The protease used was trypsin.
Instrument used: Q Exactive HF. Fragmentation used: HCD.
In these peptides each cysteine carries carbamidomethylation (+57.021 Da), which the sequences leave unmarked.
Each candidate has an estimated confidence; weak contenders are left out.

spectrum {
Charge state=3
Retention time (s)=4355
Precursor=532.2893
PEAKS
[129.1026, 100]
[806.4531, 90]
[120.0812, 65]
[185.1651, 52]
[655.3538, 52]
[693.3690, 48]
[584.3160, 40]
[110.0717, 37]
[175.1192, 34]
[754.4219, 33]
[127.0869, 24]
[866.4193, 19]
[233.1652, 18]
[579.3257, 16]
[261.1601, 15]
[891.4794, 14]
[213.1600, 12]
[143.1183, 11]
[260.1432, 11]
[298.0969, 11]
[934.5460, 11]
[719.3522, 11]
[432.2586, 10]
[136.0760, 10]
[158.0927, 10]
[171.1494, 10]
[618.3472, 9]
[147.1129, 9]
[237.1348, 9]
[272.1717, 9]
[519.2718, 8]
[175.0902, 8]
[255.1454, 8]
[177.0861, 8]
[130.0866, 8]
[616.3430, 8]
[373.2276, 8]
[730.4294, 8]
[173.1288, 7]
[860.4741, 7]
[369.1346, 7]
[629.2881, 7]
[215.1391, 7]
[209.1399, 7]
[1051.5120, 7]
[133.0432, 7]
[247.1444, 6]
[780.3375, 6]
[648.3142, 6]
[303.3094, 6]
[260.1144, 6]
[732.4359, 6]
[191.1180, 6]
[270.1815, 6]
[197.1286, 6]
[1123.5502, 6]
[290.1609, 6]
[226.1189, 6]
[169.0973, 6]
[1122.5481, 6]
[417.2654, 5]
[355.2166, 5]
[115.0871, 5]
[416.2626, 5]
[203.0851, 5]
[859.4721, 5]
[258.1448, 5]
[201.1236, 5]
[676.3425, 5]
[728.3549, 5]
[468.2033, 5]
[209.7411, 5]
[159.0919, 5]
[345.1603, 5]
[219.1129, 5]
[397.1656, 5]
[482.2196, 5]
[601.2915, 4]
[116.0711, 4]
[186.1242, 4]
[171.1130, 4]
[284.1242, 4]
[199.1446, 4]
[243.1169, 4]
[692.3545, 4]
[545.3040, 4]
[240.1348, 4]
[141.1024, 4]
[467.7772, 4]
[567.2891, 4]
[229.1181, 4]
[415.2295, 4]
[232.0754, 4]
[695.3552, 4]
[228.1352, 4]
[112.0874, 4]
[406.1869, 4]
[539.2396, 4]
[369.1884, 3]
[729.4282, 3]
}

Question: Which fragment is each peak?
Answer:
175.12 y1 +R
272.17 y2 +P
584.32 y5 +PTN
655.35 y6 +A
754.42 y7 +V
891.48 y8 +H
1051.51 y9 +C
1122.55 y10 +A
213.16 b2 +LV
158.09 y1-NH3
255.15 y2-NH3
369.19 y3-NH3
567.29 y5-NH3
185.17 a2
345.16 internal LAC
369.13 internal ACH
397.17 internal CHV
468.20 internal ACHV
482.22 internal LACH
110.07 imm. H
112.09 imm. R-NH3
120.08 imm. F
133.04 imm. C(cam)
1123.55 y10 13C

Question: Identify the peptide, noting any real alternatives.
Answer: LVFLACHVAPTNPR (prob. 99%)
Probable second peptide in the scan: AMEIAEALGR (2+), giving b2 203.09, y4 416.26, y5 545.30, y6 616.34, y7 729.43